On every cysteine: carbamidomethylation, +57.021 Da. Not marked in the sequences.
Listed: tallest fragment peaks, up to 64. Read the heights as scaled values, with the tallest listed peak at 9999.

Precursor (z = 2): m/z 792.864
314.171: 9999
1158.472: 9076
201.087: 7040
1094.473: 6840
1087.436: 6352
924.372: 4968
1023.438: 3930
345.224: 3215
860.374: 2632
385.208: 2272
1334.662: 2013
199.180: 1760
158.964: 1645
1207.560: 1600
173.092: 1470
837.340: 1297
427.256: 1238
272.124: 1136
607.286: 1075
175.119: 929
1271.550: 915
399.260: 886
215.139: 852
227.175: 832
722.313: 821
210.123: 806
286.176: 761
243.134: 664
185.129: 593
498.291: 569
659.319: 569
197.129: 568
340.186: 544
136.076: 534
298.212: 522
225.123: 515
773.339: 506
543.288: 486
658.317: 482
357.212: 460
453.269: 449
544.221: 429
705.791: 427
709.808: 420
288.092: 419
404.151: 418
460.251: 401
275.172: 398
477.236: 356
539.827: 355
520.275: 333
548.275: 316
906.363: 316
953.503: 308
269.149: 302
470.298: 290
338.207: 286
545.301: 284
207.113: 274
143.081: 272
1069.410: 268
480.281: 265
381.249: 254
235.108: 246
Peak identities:
y1 175.119
y3 345.224
y4 460.251
y5 607.286
y6 722.313
y7 837.340
y8 924.372
y9 1087.436
y9++ 544.221
y10 1158.472
y11 1271.550
b2 201.087
b3 314.171
b4 427.256
b5 498.291
y5-CH4SO 543.288
y6-CH4SO 658.317
y7-CH4SO 773.339
y8-CH4SO 860.374
y8-H2O 906.363
y9-CH4SO 1023.438
y10-CH4SO 1094.473
y11-CH4SO 1207.560
b5-H2O 480.281
a2 173.092
a3 286.176
a4 399.260
a5 470.298
internal-IA 185.129
internal-LI-CO 199.180
internal-AY-CO 207.113
internal-EL-CO 215.139
internal-EL-H2O 225.123
internal-LI 227.175
internal-AY 235.108
internal-EL 243.134
internal-LIA 298.212
imm. Y 136.076
Peptide matches:
1) AELIAYSDDM[+15.9949]DGLR [0.99]
Elemental formula: C66H105N17O26S; Monoisotopic mass: 1583.7137 Da; Backbone bonds with an ion: 11 of 13; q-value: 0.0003; Protein match: Lysine--tRNA ligase (lysS, A0A060HGF0); Organism: Nitrososphaera viennensis; Order taken from the database: A1-E2, G12-L13

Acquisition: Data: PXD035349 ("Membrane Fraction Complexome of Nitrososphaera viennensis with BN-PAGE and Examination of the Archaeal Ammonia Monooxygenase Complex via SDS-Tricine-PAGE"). organism=Nitrososphaera viennensis EN76. The sample: strain: EN76; material: membrane fraction; medium: freshwater medium with ammonium chloride and pyruvate; setting: continuous bioreactor culture; extract: n-dodecyl-beta-D-maltoside solubilised membrane proteins, gel bands. Digested with trypsin. For these measurements the instrument was Q Exactive HF. Fragment m/z values are singly charged equivalents where a charge could be assigned, and as recorded otherwise.